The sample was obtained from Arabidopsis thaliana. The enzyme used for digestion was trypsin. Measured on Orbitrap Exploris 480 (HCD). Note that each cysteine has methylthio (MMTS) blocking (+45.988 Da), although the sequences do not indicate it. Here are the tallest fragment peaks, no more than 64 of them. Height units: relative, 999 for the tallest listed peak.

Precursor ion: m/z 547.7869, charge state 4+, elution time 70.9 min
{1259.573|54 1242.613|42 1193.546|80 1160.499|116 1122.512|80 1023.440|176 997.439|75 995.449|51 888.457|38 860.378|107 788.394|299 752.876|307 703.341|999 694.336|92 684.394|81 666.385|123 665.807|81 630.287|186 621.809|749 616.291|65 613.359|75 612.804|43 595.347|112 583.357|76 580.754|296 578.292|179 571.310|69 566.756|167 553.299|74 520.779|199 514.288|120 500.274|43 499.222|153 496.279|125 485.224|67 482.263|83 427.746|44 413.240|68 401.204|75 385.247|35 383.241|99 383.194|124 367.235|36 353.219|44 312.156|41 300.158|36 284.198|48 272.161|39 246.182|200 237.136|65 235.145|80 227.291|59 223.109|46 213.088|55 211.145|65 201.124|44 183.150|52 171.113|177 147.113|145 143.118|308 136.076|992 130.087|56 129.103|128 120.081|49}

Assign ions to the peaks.
147.113,y1 +K
246.182,y2 +V
383.241,y3 +H
583.357,y5 +SL
427.746,y7^2 +RD
520.779,y9^2 +AD
578.292,y10^2 +D
1242.613,y11 +S
621.809,y11^2
703.341,y12^2 +Y
752.876,y13^2 +V
788.394,y14^2 +A
888.457,y16^2 +TV
171.113,b2 +LG
284.198,b3 +I
413.240,b4 +Q[Deamidated]
514.288,b5 +T
613.359,b6 +V
684.394,b7 +A
129.103,y1-18
130.087,y1-17
612.804,y11-18^2
694.336,y12-18^2
496.279,b5-18
595.347,b6-18
666.385,b7-18
143.118,a2
385.247,a4
201.124,internal-TV
237.136,internal-HV
272.161,internal-TVA
300.158,internal-GIQ[Deamidated]
401.204,internal-GIQ[Deamidated]T
136.076,immonium Y

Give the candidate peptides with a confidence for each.
LGIQ[Deamidated]TVAVYSDADRDSLHVK
Estimated confidence: 0.99

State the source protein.
Methylcrotonoyl-CoA carboxylase subunit alpha, mitochondrial (MCCA, Q42523), residues 60 to 79; number of other genes with the same peptide: 2.